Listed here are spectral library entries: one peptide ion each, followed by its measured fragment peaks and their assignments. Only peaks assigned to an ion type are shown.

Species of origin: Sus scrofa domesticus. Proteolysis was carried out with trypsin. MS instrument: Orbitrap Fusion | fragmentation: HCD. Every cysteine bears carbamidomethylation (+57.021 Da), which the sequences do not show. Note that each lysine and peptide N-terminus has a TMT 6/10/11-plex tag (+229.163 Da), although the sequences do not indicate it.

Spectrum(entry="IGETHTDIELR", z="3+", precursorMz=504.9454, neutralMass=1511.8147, mass_to_charge=[110.071, 158.092, 175.119, 211.118, 230.170, 239.113, 271.176, 288.202, 315.259, 343.254, 400.275, 433.230, 483.247, 492.253, 498.942, 501.323, 529.318, 602.369, 612.355, 630.365, 645.356, 746.404, 883.463], y=[999, 74, 266, 43, 482, 66, 59, 331, 83, 111, 102, 48, 86, 109, 51, 167, 506, 169, 103, 263, 153, 265, 45], assignment=["imm H", "y1-NH3", "y1", "TH-CO internal", "cleaved tag", "TH internal", "y2-NH3", "y2", "a1", "b1", "b2", "y7-H2O++", "b7-H2O++", "b7++", "prec-H2O+++", "a3", "b3", "a4", "b4-H2O", "b4", "y5", "y6", "y7"])
Confidence: very strong, 99%

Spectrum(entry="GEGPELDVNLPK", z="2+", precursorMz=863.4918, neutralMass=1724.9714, mass_to_charge=[230.170, 287.192, 376.276, 388.239, 416.234, 473.256, 473.329, 586.414, 671.357, 699.352, 700.457, 799.523, 812.436, 854.485, 854.983, 914.552, 927.464, 1026.531, 1140.575, 1253.667], y=[999, 66, 281, 79, 161, 103, 773, 78, 45, 158, 53, 100, 73, 40, 69, 67, 317, 67, 171, 75], assignment=["cleaved tag", "b1", "y1", "a2", "b2", "b3", "y2", "y3", "a5", "b5", "y4", "y5", "b6", "prec-H2O++", "prec-NH3++", "y6", "b7", "b8", "b9", "b10"])
Confidence: very strong, 99%

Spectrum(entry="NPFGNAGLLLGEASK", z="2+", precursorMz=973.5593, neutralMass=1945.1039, mass_to_charge=[120.081, 230.170, 316.218, 344.213, 376.275, 441.265, 463.307, 534.344, 560.338, 588.333, 645.356, 663.386, 720.407, 731.404, 759.398, 802.441, 830.429, 833.491, 887.455, 946.574, 965.046, 1000.538, 1113.621, 1116.678, 1187.714, 1358.777, 1602.899], y=[177, 999, 259, 847, 297, 118, 216, 270, 113, 112, 94, 88, 434, 52, 170, 76, 260, 283, 155, 192, 180, 154, 120, 152, 67, 69, 64], assignment=["imm F", "cleaved tag", "a1", "b1", "y1", "b2", "y2", "y3", "a3", "b3", "b4", "y4", "y5", "a5", "b5", "a6", "b6", "y6", "b7", "y7", "prec-NH3++", "b8", "b9", "y9", "y10", "y12", "y14"])
Confidence: very strong, 99%

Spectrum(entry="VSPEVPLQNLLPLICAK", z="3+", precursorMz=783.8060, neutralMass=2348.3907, mass_to_charge=[101.071, 183.149, 211.143, 230.170, 243.108, 324.227, 329.238, 339.202, 356.192, 376.275, 416.270, 447.312, 453.245, 566.329, 607.343, 642.365, 713.439, 720.427, 741.433, 930.563, 951.569, 1043.645], y=[56, 271, 259, 321, 107, 62, 85, 282, 60, 384, 104, 194, 201, 60, 363, 461, 181, 218, 999, 701, 164, 60], assignment=["imm Q", "PL-CO internal", "PL internal", "cleaved tag", "QN internal", "LLP internal", "b1", "PLQ internal", "LQN internal", "y1", "b2", "y2", "PLQN internal", "PLQNL internal", "y3", "b4", "a5", "y4", "b5", "y6", "b7", "y7"])
Confidence: very strong, 99%

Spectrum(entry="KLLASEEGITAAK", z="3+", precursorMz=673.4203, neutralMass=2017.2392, mass_to_charge=[230.170, 294.218, 350.760, 376.275, 407.301, 442.819, 447.312, 486.336, 518.349, 550.858, 587.427, 601.381, 615.378, 619.396, 643.888, 700.430, 789.501], y=[999, 89, 112, 717, 255, 160, 274, 139, 230, 205, 80, 73, 271, 430, 474, 98, 125], assignment=["cleaved tag", "b1++", "b2++", "y1", "b3++", "b4++", "y2", "b5++", "y3", "b6++", "b1", "y4-H2O", "b7++", "y4", "b8++", "b9++", "y6"])
Confidence: very strong, 99%